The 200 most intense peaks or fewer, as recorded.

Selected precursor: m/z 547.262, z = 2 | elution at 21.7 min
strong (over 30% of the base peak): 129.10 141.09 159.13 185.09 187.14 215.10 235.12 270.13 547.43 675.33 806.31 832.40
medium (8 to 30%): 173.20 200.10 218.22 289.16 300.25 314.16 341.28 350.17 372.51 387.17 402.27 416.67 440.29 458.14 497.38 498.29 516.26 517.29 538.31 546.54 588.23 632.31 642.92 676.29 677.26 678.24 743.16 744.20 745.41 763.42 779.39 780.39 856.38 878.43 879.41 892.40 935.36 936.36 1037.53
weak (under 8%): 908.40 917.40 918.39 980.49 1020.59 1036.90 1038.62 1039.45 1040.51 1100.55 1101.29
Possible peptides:
#1 GTEMSADIAKA - 0.99
Matched intensity: 32% | Backbone bonds with an ion: 8 of 10 | Measured neutral mass: 1092.509 Da | Peptide ends: one end was not made by the enzyme | Order not fixed by the main ion series: G1-T2, K10-A11
Assignments:
218.22: y(2)
289.16: y(3)
402.27: y(4)
517.29: y(5)
588.23: y(6)
675.33: y(7)
806.31: y(8)
935.36: y(9)
159.13: b(2)
200.10: y(2)-H2O
917.40: y(9)-H2O
141.09: b(2)-H2O
270.13: b(3)-H2O
538.31: p-H2O++
676.29: y(7) isotope
936.36: y(9) isotope

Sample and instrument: The protease here was trypsin. The peptide ions were fragmented by HCD; the mass spectrometer was Orbitrap Fusion. MS2 resolution: low (0.5 m/z tolerance).